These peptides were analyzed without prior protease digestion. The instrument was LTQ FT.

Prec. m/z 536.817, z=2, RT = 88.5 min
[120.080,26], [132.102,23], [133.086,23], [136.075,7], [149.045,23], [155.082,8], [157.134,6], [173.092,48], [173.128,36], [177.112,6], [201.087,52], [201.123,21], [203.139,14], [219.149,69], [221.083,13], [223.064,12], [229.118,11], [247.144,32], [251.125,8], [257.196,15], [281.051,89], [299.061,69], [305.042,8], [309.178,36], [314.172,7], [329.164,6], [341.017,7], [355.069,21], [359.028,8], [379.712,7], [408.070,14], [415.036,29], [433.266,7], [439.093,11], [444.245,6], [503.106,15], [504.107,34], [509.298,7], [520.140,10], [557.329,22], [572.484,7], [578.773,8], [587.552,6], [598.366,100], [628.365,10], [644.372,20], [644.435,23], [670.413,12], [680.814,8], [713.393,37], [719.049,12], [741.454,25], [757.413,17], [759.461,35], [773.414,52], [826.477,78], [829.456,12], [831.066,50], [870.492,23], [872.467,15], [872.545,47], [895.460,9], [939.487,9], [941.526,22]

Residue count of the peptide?
The peptide has 10 residues.

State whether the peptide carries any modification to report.
No modifications to list.

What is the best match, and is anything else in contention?
AELDSKILAL 99%

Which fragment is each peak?
y1 132.102
y2 203.139
y6 644.435
y7 759.461
y8 872.545
b2 201.087
b3 314.172
b7 757.413
b8 870.492
b9 941.526
y7-H2O 741.454
a2 173.092
LDSK internal 444.245

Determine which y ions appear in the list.
y1, y2, y6, y7 and y8.

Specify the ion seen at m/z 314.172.
What appears at m/z 314.172 is b3, namely the first 3 residues (AEL), charge 1+.

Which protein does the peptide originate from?
Zinc finger transcription factor Trps1 (TRPS1, Q9UHF7), residues 258 to 267.